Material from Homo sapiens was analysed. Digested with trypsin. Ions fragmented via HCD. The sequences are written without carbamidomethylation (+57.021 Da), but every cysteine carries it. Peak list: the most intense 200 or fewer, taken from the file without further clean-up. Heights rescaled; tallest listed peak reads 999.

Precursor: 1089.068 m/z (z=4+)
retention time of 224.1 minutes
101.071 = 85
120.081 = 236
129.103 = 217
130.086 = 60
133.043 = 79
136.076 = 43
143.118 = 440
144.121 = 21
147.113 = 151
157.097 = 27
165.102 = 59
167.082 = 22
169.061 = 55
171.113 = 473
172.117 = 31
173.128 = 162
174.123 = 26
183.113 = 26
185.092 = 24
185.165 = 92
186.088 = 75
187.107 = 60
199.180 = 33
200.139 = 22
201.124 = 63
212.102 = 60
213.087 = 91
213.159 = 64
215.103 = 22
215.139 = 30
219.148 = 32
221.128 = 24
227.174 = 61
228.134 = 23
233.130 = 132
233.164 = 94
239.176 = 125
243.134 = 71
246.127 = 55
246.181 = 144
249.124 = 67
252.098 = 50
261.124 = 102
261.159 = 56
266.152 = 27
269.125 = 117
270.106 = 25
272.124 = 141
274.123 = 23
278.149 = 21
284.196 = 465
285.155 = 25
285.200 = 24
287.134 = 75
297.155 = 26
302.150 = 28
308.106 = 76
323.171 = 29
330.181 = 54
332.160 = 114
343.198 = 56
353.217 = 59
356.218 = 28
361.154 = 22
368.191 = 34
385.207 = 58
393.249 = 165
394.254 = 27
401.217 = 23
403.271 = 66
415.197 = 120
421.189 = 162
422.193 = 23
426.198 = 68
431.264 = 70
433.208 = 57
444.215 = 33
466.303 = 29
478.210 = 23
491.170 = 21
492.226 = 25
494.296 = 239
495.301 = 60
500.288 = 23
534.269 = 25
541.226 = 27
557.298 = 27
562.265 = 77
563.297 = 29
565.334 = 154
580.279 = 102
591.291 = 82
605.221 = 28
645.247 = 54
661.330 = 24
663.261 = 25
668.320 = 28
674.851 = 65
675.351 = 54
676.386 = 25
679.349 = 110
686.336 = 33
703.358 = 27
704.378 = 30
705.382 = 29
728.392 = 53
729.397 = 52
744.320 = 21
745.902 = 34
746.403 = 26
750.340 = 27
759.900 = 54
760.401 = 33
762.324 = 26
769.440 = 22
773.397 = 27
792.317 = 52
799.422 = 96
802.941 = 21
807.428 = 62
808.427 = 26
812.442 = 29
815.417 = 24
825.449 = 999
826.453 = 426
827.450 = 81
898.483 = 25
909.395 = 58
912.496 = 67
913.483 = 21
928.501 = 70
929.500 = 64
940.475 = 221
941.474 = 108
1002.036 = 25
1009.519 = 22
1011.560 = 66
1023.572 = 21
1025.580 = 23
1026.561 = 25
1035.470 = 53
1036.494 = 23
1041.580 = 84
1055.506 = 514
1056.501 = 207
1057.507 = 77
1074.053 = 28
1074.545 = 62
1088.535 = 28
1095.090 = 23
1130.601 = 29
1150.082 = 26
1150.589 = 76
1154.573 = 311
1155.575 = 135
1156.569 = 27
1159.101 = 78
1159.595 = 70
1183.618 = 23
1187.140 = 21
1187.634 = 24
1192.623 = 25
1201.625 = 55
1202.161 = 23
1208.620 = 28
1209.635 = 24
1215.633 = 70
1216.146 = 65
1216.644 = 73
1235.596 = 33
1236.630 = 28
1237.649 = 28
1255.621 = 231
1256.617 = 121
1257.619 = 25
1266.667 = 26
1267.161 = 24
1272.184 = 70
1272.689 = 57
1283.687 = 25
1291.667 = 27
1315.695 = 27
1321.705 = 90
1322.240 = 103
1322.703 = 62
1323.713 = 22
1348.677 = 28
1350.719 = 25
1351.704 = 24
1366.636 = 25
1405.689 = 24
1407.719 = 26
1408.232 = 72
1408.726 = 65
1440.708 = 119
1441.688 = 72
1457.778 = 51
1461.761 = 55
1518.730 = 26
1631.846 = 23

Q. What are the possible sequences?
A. AVLFCLSEDKKNIILEEGKEILVGDVGQTVDDPYATFVK
ID confidence: 99%
Next best: none found

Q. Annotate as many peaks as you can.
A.
imm. Q 101.07
imm. F 120.08
y1-H2O 129.10
y1-NH3 130.09
imm. C(cam) 133.04
imm. Y 136.08
a2 143.12
a2 13C 144.12
y1 147.11
int(VG) 157.10
b2 171.11
b2 13C 172.12
int(LS-CO) 173.13
int(LS-H2O) 183.11
int(DP-CO) 185.09
int(VL-CO) 185.17
int(GQ) 186.09
int(DV-CO) 187.11
int(II-CO) 199.18
int(NI-CO) 200.14
int(LS) 201.12
int(DP) 213.09
int(VL) 213.16
int(DV) 215.10
int(LE-CO) 215.14
int(TF-CO) 221.13
int(II) 227.17
int(NI) 228.13
int(PY-CO) 233.13
int(LF-CO) 233.16
int(LE) 243.13
int(CL-CO) 246.13
y2 246.18
int(TF) 249.12
int(PY) 261.12
int(LF) 261.16
int(GQT-H2O) 269.13
int(VGD) 272.12
int(CL) 274.12
b3 284.20
int(VGQ) 285.16
b3 13C 285.20
int(GQT) 287.13
int(FC) 308.11
int(PYA) 332.16
int(ILE) 356.22
int(CLS) 361.15
int(LVGD) 385.21
y3 393.25
y3 13C 394.25
a4 403.27
int(LFC) 421.19
int(LFC) 13C 422.19
b4 431.26
int(PYAT) 433.21
y4 494.30
y4 13C 495.30
a5 563.30
y5 565.33
int(PYATF) 580.28
b5 591.29
a6 676.39
b12^2 703.36
b6 704.38
y6 728.39
b13^2 759.90
b13^2 13C 760.40
b7-H2O 773.40
y7-H2O 807.43
y7-H2O 13C 808.43
y7 825.45
y7 13C 826.45
y7 13C2 827.45
b16-H2O^2 928.50
y8 940.48
y8 13C 941.47
b17^2 1002.04
b9 1035.47
y9 1055.51
y9 13C 1056.50
y9 13C2 1057.51
y20-H2O^2 1074.55
b20-NH3^2 1150.59
y10 1154.57
y10 13C 1155.58
y10 13C2 1156.57
b20^2 1159.10
b20^2 13C 1159.60
b21^2 1215.63
y11 1255.62
y11 13C 1256.62
y11 13C2 1257.62
b22^2 1272.18
b22^2 13C 1272.69
b11 1291.67
b23^2 1321.71
y12-NH3 1366.64
b12 1405.69
y13 1440.71

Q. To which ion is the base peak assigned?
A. The m/z 825.449 peak is y7, meaning the last 7 residues (PYATFVK), charge 1+.

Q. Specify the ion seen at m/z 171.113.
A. Ion: b2. m/z: 171.113. Corresponds to the first 2 residues (AV), charge 1+.

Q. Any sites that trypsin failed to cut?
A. 3: after K10, K11 and K19.